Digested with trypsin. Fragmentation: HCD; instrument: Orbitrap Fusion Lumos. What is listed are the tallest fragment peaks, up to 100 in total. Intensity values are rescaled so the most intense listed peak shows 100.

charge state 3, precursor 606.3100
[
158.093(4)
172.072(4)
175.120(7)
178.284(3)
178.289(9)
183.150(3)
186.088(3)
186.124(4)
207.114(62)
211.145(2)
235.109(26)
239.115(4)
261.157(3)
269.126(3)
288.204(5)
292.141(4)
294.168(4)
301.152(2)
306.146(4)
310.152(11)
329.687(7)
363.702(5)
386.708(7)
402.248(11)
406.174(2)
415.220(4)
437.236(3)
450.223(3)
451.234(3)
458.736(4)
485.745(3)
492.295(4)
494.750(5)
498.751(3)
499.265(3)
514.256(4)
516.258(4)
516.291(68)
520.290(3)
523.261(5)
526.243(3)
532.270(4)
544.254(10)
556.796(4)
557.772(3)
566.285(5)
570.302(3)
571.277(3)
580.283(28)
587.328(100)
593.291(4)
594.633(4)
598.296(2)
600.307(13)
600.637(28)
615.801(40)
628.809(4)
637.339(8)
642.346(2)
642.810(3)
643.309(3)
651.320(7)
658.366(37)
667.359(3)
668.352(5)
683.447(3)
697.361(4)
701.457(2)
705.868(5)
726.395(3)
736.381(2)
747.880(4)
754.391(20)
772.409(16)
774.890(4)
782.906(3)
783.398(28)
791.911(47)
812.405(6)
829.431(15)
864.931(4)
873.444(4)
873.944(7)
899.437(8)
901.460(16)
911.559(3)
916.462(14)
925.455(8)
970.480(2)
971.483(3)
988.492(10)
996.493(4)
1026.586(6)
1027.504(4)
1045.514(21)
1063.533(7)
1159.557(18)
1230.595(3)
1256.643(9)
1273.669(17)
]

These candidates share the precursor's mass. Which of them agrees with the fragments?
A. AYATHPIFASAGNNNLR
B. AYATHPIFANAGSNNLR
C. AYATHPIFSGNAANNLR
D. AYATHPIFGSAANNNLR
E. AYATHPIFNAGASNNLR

Candidate C: AYATHPIFSGNAANNLR. How many b and y ions match? 20 for A, 20 for B, 36 for C, 24 for D and 20 for E.

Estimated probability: 99%
Peak assignments: y1-NH3 at 158.093; int(GN) at 172.072; y1 at 175.120; int(PI-CO) at 183.150; int(NA) at 186.088; a2 at 207.114; int(PI) at 211.145; b2 at 235.109; int(TH) at 239.115; y2 at 288.204; int(ATH-H2O) at 292.141; y5++ at 294.168; b3 at 306.146; int(ATH) at 310.152; y6++ at 329.687; y7++ at 386.708; y3 at 402.248; int(FSGN) at 406.174; y8++ at 415.220; y9-NH3++ at 450.223; b8++ at 451.234; y9++ at 458.736; b9-H2O++ at 485.745; b9++ at 494.750; y4-NH3 at 499.265; b10-H2O++ at 514.256; a5 at 516.258; y4 at 516.291; b10++ at 523.261; b5-H2O at 526.243; y10++ at 532.270; b5 at 544.254; y5-NH3 at 570.302; b11-H2O++ at 571.277; b11++ at 580.283; y5 at 587.328; parent-H2O+++ at 600.307; parent-NH3+++ at 600.637; b12++ at 615.801; y12++ at 637.339; b13-NH3++ at 642.810; b13-NH3++ M+1 at 643.309; b13++ at 651.320; y6 at 658.366; y13-NH3++ at 697.361; y13++ at 705.868; a7 at 726.395; b7-H2O at 736.381; y14-NH3++ at 747.880; b7 at 754.391; y7 at 772.409; y15-H2O++ at 782.906; y15-NH3++ at 783.398; y15++ at 791.911; y8-NH3 at 812.405; y8 at 829.431; y16-NH3++ at 864.931; y16++ at 873.444; y16++ M+1 at 873.944; y9-NH3 at 899.437; b8 at 901.460; y9 at 916.462; b9-H2O at 970.480; b9-H2O M+1 at 971.483; b9 at 988.492; b10-H2O at 1027.504; b10 at 1045.514; y10 at 1063.533; b11 at 1159.557; b12 at 1230.595; y12-NH3 at 1256.643; y12 at 1273.669